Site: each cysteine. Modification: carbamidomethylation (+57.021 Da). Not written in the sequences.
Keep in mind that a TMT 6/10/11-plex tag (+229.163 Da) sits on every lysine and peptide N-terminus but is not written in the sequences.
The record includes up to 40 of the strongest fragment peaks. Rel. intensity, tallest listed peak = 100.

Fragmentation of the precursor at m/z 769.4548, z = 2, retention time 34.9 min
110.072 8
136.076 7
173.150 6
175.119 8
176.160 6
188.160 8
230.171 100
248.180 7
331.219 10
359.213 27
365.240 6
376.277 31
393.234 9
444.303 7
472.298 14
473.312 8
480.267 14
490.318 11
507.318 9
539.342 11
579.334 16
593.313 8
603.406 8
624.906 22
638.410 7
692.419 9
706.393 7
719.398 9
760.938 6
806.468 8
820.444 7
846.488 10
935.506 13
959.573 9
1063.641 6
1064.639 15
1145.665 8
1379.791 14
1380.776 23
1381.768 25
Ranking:
1) YSVINEINK | 99%
Mods: only the fixed ones | Molecular formula: C64[13C]8H118N14[15N]2O20 | Bond coverage: 8 of 8 | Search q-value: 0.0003 | Taxon: Homo sapiens
Explained peaks:
376.277: y(1)
490.318: y(2)
603.406: y(3)
846.488: y(5)
959.573: y(6)
1145.665: y(8)
393.234: b(1)
480.267: b(2)
579.334: b(3)
692.419: b(4)
806.468: b(5)
935.506: b(6)
365.240: a(1)
760.938: parent-NH3²⁺
136.076: imm Y
230.171: intact tag

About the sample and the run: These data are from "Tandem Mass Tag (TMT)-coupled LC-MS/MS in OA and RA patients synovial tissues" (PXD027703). Organism(s): Homo sapiens. The peptides come from proteins digested with trypsin. Recorded with HCD fragmentation (instrument: Q Exactive).